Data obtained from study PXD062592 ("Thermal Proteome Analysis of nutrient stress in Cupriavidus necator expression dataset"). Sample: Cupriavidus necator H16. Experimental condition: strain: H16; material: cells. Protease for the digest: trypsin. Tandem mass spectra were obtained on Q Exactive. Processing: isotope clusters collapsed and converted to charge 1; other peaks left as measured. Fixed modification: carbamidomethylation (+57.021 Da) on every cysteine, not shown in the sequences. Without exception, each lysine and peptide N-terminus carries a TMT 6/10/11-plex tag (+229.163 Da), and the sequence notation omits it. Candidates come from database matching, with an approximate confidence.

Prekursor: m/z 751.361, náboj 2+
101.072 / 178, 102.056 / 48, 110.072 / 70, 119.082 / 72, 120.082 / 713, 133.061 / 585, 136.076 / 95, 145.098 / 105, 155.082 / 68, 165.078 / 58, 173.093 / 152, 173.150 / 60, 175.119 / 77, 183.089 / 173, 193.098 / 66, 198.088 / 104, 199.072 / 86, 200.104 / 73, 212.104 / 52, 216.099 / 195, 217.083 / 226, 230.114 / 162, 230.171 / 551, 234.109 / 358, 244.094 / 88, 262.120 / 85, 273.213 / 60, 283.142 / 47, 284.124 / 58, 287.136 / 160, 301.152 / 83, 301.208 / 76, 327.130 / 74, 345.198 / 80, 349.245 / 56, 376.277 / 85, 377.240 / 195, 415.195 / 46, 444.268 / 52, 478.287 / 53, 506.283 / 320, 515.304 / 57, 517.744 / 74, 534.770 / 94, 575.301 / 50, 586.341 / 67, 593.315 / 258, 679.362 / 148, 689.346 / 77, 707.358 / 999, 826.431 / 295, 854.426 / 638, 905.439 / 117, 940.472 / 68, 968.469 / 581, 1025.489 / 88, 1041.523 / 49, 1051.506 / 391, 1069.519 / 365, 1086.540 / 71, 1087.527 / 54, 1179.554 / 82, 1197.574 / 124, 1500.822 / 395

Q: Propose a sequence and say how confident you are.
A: FESNFNTQATN
Assignment confidence: 99%
Alternatives: n/a

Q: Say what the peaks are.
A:
m/z 133.06: y1
m/z 234.11: y2
m/z 377.24: b1
m/z 506.28: b2
m/z 593.32: b3
m/z 707.36: b4
m/z 854.43: b5
m/z 968.47: b6
m/z 1069.52: b7
m/z 1197.57: b8
m/z 216.10: y2-H2O
m/z 217.08: y2-NH3
m/z 287.14: y3-H2O
m/z 415.20: y4-H2O
m/z 575.30: b3-H2O
m/z 689.35: b4-H2O
m/z 1051.51: b7-H2O
m/z 349.25: a1
m/z 478.29: a2
m/z 679.36: a4
m/z 826.43: a5
m/z 940.47: a6
m/z 1041.52: a7
m/z 145.10: int. AT-CO
m/z 155.08: int. AT-H2O
m/z 173.09: int. AT
m/z 200.10: int. QA
m/z 212.10: int. TQ-H2O
m/z 230.11: int. TQ
m/z 262.12: int. NF
m/z 283.14: int. TQA-H2O
m/z 301.15: int. TQA
m/z 101.07: Imm-Q
m/z 102.06: Imm-E
m/z 120.08: Imm-F
m/z 230.17: tag ion

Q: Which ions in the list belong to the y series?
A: y1 and y2.

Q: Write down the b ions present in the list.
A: b1, b2, b3, b4, b5, b6, b7 and b8.

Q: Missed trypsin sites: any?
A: No missed cleavages.